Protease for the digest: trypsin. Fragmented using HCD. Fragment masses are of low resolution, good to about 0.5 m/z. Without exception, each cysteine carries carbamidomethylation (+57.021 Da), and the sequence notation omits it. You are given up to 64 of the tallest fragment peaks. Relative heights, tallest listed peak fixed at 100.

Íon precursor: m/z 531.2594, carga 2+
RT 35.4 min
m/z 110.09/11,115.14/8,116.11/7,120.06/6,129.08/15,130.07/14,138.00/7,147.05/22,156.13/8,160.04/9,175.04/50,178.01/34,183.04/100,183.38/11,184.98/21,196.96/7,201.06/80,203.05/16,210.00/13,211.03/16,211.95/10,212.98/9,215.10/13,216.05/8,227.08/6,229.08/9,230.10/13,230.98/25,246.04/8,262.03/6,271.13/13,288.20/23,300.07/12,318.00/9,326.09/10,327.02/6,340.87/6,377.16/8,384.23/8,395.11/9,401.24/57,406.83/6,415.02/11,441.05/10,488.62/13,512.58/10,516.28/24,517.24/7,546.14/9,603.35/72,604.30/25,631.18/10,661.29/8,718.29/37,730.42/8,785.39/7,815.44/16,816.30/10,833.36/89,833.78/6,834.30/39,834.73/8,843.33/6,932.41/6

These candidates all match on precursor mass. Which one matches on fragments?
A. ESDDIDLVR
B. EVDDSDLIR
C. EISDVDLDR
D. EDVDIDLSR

B = EVDDSDLIR. Match counts for b and y ions: 3 for A, 11 for B, 2 for C and 6 for D.

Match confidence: 0.99
Peak annotations: [(175.04, "y1"), (288.20, "y2"), (401.24, "y3"), (516.28, "y4"), (603.35, "y5"), (718.29, "y6"), (833.36, "y7"), (932.41, "y8"), (229.08, "b2"), (546.14, "b5"), (661.29, "b6"), (271.13, "y2-NH3"), (384.23, "y3-NH3"), (211.03, "b2-H2O"), (326.09, "b3-H2O"), (441.05, "b4-H2O"), (201.06, "a2"), (517.24, "y4 13C"), (604.30, "y5 13C")]